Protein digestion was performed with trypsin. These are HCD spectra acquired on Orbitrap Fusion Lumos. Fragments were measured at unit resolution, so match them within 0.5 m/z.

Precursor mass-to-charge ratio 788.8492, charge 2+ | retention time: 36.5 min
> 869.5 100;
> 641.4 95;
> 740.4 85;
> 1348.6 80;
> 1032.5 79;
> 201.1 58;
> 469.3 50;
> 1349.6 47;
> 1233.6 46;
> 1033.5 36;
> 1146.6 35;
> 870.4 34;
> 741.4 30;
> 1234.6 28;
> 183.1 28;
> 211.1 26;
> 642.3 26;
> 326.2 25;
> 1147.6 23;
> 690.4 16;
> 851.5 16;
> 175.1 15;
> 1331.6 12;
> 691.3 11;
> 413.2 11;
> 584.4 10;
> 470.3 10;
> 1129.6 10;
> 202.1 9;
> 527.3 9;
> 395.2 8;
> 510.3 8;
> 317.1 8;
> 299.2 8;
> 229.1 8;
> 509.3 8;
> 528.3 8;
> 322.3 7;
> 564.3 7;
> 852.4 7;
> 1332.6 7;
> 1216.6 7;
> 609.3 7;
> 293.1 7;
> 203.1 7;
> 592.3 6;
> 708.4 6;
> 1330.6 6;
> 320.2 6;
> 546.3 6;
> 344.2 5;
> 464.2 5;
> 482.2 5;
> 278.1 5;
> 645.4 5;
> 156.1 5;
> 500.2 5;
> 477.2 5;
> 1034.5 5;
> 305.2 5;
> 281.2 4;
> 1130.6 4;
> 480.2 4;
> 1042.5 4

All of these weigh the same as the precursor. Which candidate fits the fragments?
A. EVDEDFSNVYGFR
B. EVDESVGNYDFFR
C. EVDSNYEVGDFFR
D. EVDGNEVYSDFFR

Select C (EVDSNYEVGDFFR). Matches (b and y ions) = 7 for A, 9 for B, 14 for C and 8 for D.

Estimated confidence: 99%
Annotation:
175.1	y1
322.3	y2
469.3	y3
584.4	y4
641.4	y5
740.4	y6
869.5	y7
1032.5	y8
1146.6	y9
1233.6	y10
1348.6	y11
229.1	b2
344.2	b3
708.4	b6
305.2	y2-NH3
851.5	y7-H2O
1129.6	y9-NH3
1216.6	y10-NH3
1330.6	y11-H2O
1331.6	y11-NH3
211.1	b2-H2O
326.2	b3-H2O
413.2	b4-H2O
527.3	b5-H2O
690.4	b6-H2O
201.1	a2
470.3	y3 isotope
642.3	y5 isotope
741.4	y6 isotope
870.4	y7 isotope
1033.5	y8 isotope
1130.6	y9-NH3 isotope
1147.6	y9 isotope
1234.6	y10 isotope
1332.6	y11-NH3 isotope
1349.6	y11 isotope